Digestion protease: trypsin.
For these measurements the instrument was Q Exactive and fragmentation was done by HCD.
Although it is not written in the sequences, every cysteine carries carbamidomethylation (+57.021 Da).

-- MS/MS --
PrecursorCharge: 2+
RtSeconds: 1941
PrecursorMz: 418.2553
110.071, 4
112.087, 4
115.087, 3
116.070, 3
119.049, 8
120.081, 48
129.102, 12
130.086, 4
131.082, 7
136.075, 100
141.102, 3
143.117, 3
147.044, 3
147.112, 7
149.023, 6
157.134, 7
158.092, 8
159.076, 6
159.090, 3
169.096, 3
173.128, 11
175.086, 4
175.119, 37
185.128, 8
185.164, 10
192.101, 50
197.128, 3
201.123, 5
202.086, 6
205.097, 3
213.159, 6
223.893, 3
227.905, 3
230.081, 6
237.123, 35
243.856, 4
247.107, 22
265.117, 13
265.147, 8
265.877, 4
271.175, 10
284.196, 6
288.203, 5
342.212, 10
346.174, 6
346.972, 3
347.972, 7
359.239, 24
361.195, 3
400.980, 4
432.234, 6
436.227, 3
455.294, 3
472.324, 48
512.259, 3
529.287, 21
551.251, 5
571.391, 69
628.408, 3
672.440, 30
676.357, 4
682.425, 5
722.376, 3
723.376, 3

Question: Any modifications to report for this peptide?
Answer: No modification to report.

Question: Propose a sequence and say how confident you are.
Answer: YTVIALR (99%)

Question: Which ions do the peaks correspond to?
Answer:
136.075,Imm-Y
571.391,y5+
472.324,y4+
175.119,y1+
237.123,a2+
672.440,y6+
359.239,y3+
247.107,b2-H2O+
265.117,b2+
173.128,TV-CO internal
271.175,y2-NH3+
185.164,VI-CO internal
342.212,y3-NH3+
158.092,y1-NH3+
185.128,IA internal
157.134,IA-CO internal
213.159,VI internal
284.196,VIA internal
346.174,b3-H2O+
288.203,y2+
201.123,TV internal
112.087,Imm-R-NH3
455.294,y4-NH3+

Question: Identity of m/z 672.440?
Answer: The ion observed at m/z 672.440 is y6+. It represents the last 6 residues (TVIALR), charge 1+.